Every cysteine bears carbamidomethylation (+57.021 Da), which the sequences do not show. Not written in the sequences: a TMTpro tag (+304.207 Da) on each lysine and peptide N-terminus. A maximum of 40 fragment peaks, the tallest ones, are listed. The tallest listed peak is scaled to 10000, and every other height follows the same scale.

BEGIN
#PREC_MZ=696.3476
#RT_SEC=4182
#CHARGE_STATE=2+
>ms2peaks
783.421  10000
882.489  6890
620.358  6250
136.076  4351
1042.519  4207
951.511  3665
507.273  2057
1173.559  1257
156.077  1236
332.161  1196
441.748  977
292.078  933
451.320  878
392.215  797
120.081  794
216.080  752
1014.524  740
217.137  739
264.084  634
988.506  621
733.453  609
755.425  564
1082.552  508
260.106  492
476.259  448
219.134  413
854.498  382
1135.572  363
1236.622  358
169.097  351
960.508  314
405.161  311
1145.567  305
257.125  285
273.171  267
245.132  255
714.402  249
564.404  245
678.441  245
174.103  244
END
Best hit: SDIYVCMIS (99%)
Elemental formula: C54[13C]7H99N11[15N]2O19S2
Mass error: +0.7 ppm
Matched intensity: 75%
Backbone bonds with an ion: 6 of 8
Termini: one end was not made by the enzyme
Residues whose order the peaks leave open: S1-D2, I8-S9
Ion assignments:
* 136.076 = imm(Y)
* 217.137 = internal-MI-CO
* 219.134 = y2
* 245.132 = internal-MI
* 260.106 = internal-VC
* 264.084 = internal-CM-CO
* 292.078 = internal-CM
* 332.161 = y3-H2O
* 405.161 = internal-CMI
* 507.273 = b2
* 620.358 = b3
* 755.425 = a4
* 783.421 = b4
* 854.498 = a5
* 882.489 = b5
* 1014.524 = a6
* 1042.519 = b6
* 1145.567 = a7
* 1173.559 = b7

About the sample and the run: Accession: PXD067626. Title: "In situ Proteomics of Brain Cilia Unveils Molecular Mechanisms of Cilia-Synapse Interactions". The sample derives from Mus musculus. Sample conditions: extract: streptavidin-enriched biotinylated proteins; fraction: fraction 5. Proteolytic enzyme: trypsin. Peptide fragmentation: HCD.